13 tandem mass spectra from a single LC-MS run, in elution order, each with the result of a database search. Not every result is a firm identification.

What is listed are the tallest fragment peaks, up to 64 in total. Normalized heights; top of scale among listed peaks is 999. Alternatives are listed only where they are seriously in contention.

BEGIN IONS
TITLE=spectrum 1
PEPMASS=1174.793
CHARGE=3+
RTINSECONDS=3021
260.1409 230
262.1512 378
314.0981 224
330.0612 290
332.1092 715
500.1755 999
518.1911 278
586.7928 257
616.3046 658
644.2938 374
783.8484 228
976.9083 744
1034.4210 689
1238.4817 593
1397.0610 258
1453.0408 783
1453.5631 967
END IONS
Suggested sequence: DDTWVDEGEYEDDEEEYDDEEAARPQESR as its M+1 isotope [0.90]
Modifications: none
Cleavages seen: 9 of 28
Order taken from the database: D1-T3, D6-D12, E14-D18, E20-R24, P25-E27, S28-R29
Identified fragments: y2 = 262.1512; b3-H2O = 314.0981; b3 = 332.1092; b4-H2O = 500.1755; b4 = 518.1911; y10²⁺ = 586.7928; y5 = 616.3046; y11²⁺ = 644.2938; y16²⁺ = 976.9083; y17²⁺ = 1034.4210; y24²⁺ = 1453.0408

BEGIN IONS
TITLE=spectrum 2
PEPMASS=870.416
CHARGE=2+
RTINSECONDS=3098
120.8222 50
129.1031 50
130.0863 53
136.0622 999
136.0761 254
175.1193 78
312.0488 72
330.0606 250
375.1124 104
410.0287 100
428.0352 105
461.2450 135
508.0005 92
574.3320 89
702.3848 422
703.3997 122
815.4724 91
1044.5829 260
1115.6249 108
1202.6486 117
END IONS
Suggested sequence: N(deam)GSDYSATQIGALAGASR [0.90]
Modifications: deamidation on N1
Cleavages seen: 9 of 17
Order taken from the database: N1-D4, T8-Q9, G11-A12, A14-S17
Identified fragments: imm Y = 136.0761; y1 = 175.1193; b4 = 375.1124; y5 = 461.2450; y6 = 574.3320; y8 = 702.3848; y9 = 815.4724; y11 = 1044.5829; y12 = 1115.6249; y13 = 1202.6486

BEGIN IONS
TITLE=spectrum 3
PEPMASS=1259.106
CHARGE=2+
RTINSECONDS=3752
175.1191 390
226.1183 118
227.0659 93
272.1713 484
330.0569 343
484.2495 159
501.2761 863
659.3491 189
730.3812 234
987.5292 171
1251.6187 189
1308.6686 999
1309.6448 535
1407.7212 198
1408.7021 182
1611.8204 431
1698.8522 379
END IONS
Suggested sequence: GLFDEQQSGFVGTYSGIASAPQTR as its M+1 isotope [0.85]
Modifications: none
Cleavages seen: 10 of 23
Order taken from the database: G1-Q7, G9-F10, T13-Y14, S15-I17, S19-A20, P21-T23
Identified fragments: y1 = 175.1191; int. PQ = 226.1183; y4-NH3 = 484.2495; y4 = 501.2761; y6 = 659.3491; y7 = 730.3812; y10 = 987.5292; y12 = 1251.6187; y13 = 1308.6686; y14 = 1407.7212; y16 = 1611.8204; y17 = 1698.8522

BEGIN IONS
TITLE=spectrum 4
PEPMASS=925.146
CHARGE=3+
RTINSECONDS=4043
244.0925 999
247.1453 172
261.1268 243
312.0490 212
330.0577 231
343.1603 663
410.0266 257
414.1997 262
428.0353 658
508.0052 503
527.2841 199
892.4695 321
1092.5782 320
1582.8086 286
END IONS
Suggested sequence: DQVALVSQNVHLFNDTVANNIAYAR as its M+1 isotope [0.85]
Modifications: none
Cleavages seen: 6 of 24
Order taken from the database: D1-Q2, V6-D15, T16-V17, A18-R25
Identified fragments: b2 = 244.0925; b3 = 343.1603; b4 = 414.1997; b5 = 527.2841; y8 = 892.4695; y10 = 1092.5782

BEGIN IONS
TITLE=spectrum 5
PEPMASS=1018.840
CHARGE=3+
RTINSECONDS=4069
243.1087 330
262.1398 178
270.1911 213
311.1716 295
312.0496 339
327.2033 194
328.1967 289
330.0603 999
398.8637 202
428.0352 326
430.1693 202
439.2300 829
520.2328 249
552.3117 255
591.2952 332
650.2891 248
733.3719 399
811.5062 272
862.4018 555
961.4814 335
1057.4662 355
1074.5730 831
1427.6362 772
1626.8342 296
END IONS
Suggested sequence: RLVTY(ph)QTDANGQPVNQILVEAATDIDK as its M+2 isotope [0.80]
Identified fragments: int. NQ = 243.1087; y2 = 262.1398; b2 = 270.1911; int. PVN = 311.1716; int. QPVN = 439.2300; b8-H2O²⁺ = 520.2328; int. PVNQI = 552.3117; y5 = 591.2952; b11²⁺ = 650.2891; y7 = 733.3719; y8 = 862.4018; y9 = 961.4814; b8 = 1057.4662; y10 = 1074.5730; b12 = 1427.6362

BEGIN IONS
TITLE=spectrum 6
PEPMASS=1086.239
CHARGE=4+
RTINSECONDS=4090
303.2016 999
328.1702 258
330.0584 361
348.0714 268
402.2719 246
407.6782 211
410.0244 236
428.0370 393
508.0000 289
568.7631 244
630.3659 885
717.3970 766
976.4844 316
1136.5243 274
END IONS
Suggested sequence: VSIDTSSLQYENDDLMRPDFNNDDYAIAC(cam)C(cam)VSPMVVGK as its M+3 isotope [0.25]; or VSIDTSSLQYENDDLMRPDFNN(deam)DDYAIAC(cam)C(cam)VSPMVVGK as its M+2 isotope [0.10]; or VSIDTSSLQYENDDLMRPDFN(deam)NDDYAIAC(cam)C(cam)VSPMVVGK as its M+2 isotope [0.10]; or VSIDTSSLQYEN(deam)DDLMRPDFNNDDYAIAC(cam)C(cam)VSPMVVGK as its M+2 isotope [0.10]
The extra dalton could be deamidation or an isotope peak.
Identified fragments (first sequence): y3 = 303.2016; int. PMV = 328.1702; y4 = 402.2719; y10²⁺ = 568.7631; y6 = 630.3659; y7 = 717.3970; y9 = 976.4844; y10 = 1136.5243

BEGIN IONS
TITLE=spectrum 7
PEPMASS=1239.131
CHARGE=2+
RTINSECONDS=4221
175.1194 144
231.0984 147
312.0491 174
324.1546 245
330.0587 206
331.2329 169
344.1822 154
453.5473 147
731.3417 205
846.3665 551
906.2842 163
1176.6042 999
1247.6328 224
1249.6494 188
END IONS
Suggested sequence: TELAGVSGC(cam)AVAIAPPEMYLDLAK as its M+1 isotope [0.60]
Identified fragments: b2 = 231.0984; int. PPE = 324.1546; y3 = 331.2329; b3 = 344.1822; int. PPEMYL = 731.3417; y10 = 1176.6042; y11 = 1247.6328

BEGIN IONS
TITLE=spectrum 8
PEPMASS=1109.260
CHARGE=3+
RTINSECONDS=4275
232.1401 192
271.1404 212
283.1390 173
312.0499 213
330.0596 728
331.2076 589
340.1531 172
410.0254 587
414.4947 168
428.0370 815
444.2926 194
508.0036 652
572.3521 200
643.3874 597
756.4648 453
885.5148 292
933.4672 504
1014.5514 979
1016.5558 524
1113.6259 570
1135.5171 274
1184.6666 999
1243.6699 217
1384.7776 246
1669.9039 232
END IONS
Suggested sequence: AELDGKPVIVC(cam)STGIGGPSTSIAVEELAQLGVR as its M+2 isotope [0.90]
Modifications: carbamidomethylation on C11
Cleavages seen: 11 of 32
Order taken from the database: A1-G17, P18-T20, S21-I22, G31-R33
Identified fragments: y3 = 331.2076; y4 = 444.2926; y5 = 572.3521; y6 = 643.3874; y7 = 756.4648; y8 = 885.5148; y9 = 1014.5514; y10 = 1113.6259; y11 = 1184.6666; y13 = 1384.7776; y16 = 1669.9039

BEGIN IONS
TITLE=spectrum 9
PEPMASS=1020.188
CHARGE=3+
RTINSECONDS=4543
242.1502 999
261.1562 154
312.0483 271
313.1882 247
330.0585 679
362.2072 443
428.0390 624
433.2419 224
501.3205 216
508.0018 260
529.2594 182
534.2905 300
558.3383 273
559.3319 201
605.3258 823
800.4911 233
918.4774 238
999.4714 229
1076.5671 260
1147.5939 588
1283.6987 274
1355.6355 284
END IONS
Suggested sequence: LQAAYDGWHVVDLQEAIASADVVATATGGK as its M+2 isotope [0.90]
Modifications: none
Cleavages seen: 11 of 29
Order taken from the database: L1-Q2, A4-D12, L13-I17, S19-A20, D21-V23, G28-K30
Identified fragments: b2 = 242.1502; y3 = 261.1562; b3 = 313.1882; y4 = 362.2072; y5 = 433.2419; y6 = 534.2905; y7 = 605.3258; y10 = 918.4774; y12 = 1076.5671; y13 = 1147.5939; b12 = 1355.6355

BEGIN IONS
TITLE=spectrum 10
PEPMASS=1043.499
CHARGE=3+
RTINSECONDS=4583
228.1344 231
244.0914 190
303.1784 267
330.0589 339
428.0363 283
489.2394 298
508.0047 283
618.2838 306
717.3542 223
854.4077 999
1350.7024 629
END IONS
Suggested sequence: LNEAQQVMEMFGDHFGLNIVHVEGEQR as its M+1 isotope [0.85]
Modifications: none
Cleavages seen: 7 of 26
Protein match: GMP synthase [glutamine-hydrolyzing] (guaA, A6TCC2)
Order taken from the database: L1-N2, E3-F15, G16-V20, G24-E25, Q26-R27
Identified fragments: b2 = 228.1344; int. NE = 244.0914; y2 = 303.1784; y4 = 489.2394; y5 = 618.2838; y6 = 717.3542; y7 = 854.4077; y12 = 1350.7024

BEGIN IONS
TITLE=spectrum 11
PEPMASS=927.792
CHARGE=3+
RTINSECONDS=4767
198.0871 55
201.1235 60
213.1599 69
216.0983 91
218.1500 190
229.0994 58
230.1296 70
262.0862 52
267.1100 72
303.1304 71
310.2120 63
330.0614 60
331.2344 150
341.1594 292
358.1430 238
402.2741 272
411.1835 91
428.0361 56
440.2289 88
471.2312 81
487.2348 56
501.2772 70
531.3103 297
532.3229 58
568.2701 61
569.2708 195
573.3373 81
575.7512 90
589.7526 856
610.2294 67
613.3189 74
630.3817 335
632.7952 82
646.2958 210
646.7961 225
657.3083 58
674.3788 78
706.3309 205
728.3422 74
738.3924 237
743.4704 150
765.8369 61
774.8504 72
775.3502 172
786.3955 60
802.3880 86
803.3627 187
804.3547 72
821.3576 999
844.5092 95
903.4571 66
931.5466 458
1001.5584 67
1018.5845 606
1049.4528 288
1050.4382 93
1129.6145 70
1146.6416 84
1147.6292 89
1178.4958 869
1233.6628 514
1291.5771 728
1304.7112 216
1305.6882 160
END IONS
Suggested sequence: PGWVEHDPMEIWASQSSTLVEALAK [0.99]
Modifications: none
Cleavages seen: 20 of 24
Protein match: Glycerol kinase (glpK, A6TFR2)
Order taken from the database: P1-W3, P8-M9, A24-K25
Identified fragments: int. SQ-H2O = 198.0871; y2-NH3 = 201.1235; int. LV = 213.1599; int. SQ = 216.0983; y2 = 218.1500; int. PM = 229.0994; int. EH = 267.1100; int. SQS = 303.1304; y3 = 331.2344; b3 = 341.1594; int. PME = 358.1430; y4 = 402.2741; b7²⁺ = 411.1835; b4 = 440.2289; int. PMEI = 471.2312; y10-NH3²⁺ = 501.2772; y5 = 531.3103; b5 = 569.2708; b10²⁺ = 589.7526; y6 = 630.3817; b11²⁺ = 646.2958; b11²⁺ 13C = 646.7961; int. PMEIW = 657.3083; b6 = 706.3309; int. PMEIWA = 728.3422; y7 = 743.4704; b13-H2O²⁺ = 765.8369; b13²⁺ = 774.8504; b7 = 821.3576; y8 = 844.5092; y9 = 931.5466; y10-NH3 = 1001.5584; y10 = 1018.5845; b9 = 1049.4528; y11-NH3 = 1129.6145; y11 = 1146.6416; b10 = 1178.4958; y12 = 1233.6628; b11 = 1291.5771; y13 = 1304.7112

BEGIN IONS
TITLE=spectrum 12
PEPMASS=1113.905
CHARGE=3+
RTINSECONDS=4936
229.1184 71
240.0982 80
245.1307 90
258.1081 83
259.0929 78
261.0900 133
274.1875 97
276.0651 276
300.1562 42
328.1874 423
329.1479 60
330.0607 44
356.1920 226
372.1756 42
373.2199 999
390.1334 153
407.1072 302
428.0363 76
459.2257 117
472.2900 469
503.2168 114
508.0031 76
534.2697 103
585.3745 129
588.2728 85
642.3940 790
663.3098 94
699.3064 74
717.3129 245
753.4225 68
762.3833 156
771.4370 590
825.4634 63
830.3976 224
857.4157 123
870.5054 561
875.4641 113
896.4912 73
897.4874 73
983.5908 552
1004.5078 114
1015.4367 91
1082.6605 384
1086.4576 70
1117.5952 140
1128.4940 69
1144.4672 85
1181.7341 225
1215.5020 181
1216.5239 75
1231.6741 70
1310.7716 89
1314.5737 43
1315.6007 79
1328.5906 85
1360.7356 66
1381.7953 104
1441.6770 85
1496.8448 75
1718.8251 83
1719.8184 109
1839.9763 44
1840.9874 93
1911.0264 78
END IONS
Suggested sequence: DVLMEEIIANYHANTQDAEVVLVEGLVPTR as its M+1 isotope [0.90]
Modifications: none
Cleavages seen: 19 of 29
Order taken from the database: D1-L3, I8-H12, N14-Q16, P28-R30
Identified fragments: int. EV = 229.1184; int. LM = 245.1307; int. EE = 259.0929; int. ME = 261.0900; int. AEV = 300.1562; b3 = 328.1874; y3-NH3 = 356.1920; int. EEI = 372.1756; y3 = 373.2199; int. MEE = 390.1334; b4 = 459.2257; y4 = 472.2900; int. LMEE = 503.2168; y5 = 585.3745; b5 = 588.2728; y6 = 642.3940; b6-H2O = 699.3064; b6 = 717.3129; y7-H2O = 753.4225; y7 = 771.4370; b7 = 830.3976; y8 = 870.5054; y9 = 983.5908; y27³⁺ = 1004.5078; y10 = 1082.6605; y11 = 1181.7341; y12 = 1310.7716; y13 = 1381.7953; y14 = 1496.8448; y17 = 1839.9763; y17 13C = 1840.9874; y18 = 1911.0264

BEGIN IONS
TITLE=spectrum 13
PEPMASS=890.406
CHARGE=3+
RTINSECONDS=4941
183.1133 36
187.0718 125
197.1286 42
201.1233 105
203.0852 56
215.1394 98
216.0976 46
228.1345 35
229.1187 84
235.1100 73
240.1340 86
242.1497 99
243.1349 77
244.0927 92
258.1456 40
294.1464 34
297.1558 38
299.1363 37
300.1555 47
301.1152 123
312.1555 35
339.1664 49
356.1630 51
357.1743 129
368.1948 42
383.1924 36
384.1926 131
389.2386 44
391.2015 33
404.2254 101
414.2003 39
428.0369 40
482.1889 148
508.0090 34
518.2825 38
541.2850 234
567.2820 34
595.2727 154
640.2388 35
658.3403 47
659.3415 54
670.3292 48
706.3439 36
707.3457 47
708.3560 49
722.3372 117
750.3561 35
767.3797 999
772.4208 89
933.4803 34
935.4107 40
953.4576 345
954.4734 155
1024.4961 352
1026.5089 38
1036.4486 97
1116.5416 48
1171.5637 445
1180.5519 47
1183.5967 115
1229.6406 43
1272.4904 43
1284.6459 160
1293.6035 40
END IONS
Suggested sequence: GGGELNFS(ph)SDIDLIFAWPEHGATR [0.50]; or GGGELNFSS(ph)DIDLIFAWPEHGATR [0.40]
The site of the modification is ambiguous.
Protein match: Bifunctional glutamine synthetase adenylyltransferase/adenylyl-removing enzyme (glnE, A6TE32)
Identified fragments (first sequence): int. GE = 187.0718; int. DI-CO = 201.1233; int. EL-CO = 215.1394; int. LN = 228.1345; int. DI = 229.1187; int. EL = 243.1349; int. GGE = 244.0927; int. GEL = 300.1555; b4 = 301.1152; int. ELN-H2O = 339.1664; int. ELN = 357.1743; y7²⁺ = 384.1926; y4 = 404.2254; b5 = 414.2003; y5 = 541.2850; y6 = 670.3292; y7-NH3 = 750.3561; y7 = 767.3797; y8 = 953.4576; y9 = 1024.4961; y10 = 1171.5637; b12 = 1272.4904; y11 = 1284.6459

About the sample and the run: The sample is from Klebsiella pneumoniae. Proteolysis was carried out with trypsin. MS used: TripleTOF 5600.